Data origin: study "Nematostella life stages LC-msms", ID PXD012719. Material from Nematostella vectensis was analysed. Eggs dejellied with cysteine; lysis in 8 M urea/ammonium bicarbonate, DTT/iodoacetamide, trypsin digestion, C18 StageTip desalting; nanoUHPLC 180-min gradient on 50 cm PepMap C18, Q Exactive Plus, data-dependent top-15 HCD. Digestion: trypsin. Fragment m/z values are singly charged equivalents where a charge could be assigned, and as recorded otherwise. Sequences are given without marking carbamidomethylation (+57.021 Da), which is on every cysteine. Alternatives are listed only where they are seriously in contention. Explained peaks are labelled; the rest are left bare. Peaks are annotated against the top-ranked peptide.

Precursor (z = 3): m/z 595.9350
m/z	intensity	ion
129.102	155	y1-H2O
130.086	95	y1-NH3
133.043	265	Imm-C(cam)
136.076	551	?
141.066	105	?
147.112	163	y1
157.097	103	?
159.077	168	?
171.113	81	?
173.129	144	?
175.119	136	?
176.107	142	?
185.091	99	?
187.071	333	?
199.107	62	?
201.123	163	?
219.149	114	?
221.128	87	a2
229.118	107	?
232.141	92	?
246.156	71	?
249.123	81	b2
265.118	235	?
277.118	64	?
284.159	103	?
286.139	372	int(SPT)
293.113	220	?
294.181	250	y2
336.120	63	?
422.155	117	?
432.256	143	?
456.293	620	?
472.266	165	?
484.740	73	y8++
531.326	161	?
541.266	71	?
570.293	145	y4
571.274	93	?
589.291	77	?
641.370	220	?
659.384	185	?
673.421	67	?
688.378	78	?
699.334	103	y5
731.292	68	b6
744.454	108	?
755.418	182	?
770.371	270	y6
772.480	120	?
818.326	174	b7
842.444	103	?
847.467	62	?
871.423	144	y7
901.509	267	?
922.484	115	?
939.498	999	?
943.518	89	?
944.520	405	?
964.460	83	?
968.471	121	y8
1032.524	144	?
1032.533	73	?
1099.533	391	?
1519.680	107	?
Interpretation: FTNHACSPTAEFEFK (high, 99%)
Modified residues: only the fixed ones
Calculated mass: 1784.7828 Da
Error: +0.2 ppm